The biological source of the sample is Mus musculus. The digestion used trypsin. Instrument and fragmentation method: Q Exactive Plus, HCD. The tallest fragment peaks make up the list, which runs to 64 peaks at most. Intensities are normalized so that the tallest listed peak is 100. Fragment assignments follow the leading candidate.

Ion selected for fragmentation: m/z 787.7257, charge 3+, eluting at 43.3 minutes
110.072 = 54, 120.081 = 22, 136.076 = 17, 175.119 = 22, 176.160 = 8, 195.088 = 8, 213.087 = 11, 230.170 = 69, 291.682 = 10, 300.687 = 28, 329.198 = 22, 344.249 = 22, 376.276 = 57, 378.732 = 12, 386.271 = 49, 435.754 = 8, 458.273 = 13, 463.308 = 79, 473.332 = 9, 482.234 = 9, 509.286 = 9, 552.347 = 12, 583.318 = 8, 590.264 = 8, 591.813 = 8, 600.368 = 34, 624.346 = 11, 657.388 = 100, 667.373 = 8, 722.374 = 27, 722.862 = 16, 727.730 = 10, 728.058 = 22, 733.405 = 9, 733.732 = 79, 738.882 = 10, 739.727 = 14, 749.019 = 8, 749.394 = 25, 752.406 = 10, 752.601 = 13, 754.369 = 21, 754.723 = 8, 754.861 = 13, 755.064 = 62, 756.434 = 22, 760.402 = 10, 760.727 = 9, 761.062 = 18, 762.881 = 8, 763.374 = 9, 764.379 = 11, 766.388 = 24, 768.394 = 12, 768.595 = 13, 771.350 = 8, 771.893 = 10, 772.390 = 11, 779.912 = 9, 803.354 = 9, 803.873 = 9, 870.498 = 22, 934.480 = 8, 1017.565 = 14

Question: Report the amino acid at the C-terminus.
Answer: Lysine, symbol K.

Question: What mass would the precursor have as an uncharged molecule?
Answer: 2360.155 Da, where the mass equals 3 times (m/z − 1.00728).

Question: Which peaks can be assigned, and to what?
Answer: 376.276 y1 | 463.308 y2 | 600.368 y3 | 300.687 y3++ | 657.388 y4 | 329.198 y4++ | 378.732 y5++ | 870.498 y6 | 435.754 y6++ | 1017.565 y7 | 509.286 y7++ | 386.271 b1 | 482.234 b6++ | 803.354 b11++ | 291.682 y3-H2O++ | 552.347 b3-H3PO4 | 590.264 b8-H2O++ | 754.369 b11-H3PO4++ | 755.064 parent-H3PO4+++ | 766.388 parent-CH4SO+++ | 195.088 GH internal | 110.072 Imm-H | 120.081 Imm-F | 230.170 whole tag

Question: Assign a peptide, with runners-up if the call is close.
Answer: [+229.1629]-RPS[+79.9663]QNAM[+15.9949]SFFNVGHSK[+229.1629], probability 0.95

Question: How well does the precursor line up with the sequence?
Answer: The m/z calculates to 787.7240, so the error is +2.1 ppm.